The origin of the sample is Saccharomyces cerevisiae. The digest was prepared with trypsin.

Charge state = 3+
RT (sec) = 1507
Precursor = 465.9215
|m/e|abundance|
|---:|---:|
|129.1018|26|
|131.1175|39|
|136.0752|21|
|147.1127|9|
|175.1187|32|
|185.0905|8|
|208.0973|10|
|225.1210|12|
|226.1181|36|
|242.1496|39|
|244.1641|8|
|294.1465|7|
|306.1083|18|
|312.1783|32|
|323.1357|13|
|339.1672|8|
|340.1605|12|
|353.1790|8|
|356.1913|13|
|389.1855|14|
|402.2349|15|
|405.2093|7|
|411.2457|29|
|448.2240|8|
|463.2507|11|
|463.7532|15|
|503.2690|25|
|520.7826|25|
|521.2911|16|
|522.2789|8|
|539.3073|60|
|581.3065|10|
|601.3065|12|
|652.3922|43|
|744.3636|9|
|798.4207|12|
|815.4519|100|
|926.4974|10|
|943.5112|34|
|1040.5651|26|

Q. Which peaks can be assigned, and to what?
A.
- 136.0752: immonium Y
- 175.1187: y1+
- 225.1210: b2-NH3+
- 226.1181: int PQ
- 242.1496: b2+
- 312.1783: y2+
- 339.1672: b3-NH3+
- 340.1605: int QNP
- 356.1913: b3+
- 411.2457: y3+
- 520.7826: y8++
- 521.2911: y4-H2O+
- 522.2789: y4-NH3+
- 539.3073: y4+
- 581.3065: b5+
- 652.3922: y5+
- 744.3636: b6+
- 798.4207: y6-NH3+
- 815.4519: y6+
- 943.5112: y7+
- 1040.5651: y8+

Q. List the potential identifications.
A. LQNPQYLQVHR - very strong

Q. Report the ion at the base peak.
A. The peak at m/z 815.4519 belongs to y6+, i.e. the last 6 residues (YLQVHR), charge 1+.

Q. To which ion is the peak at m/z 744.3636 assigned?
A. The identity of the m/z 744.3636 peak is b6+: the first 6 residues (LQNPQY), charge 1+.

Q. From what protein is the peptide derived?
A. Proteasome activator BLM10 (BLM10, P43583), residues 1164 to 1174.

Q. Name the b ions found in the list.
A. b2, b3, b5 and b6.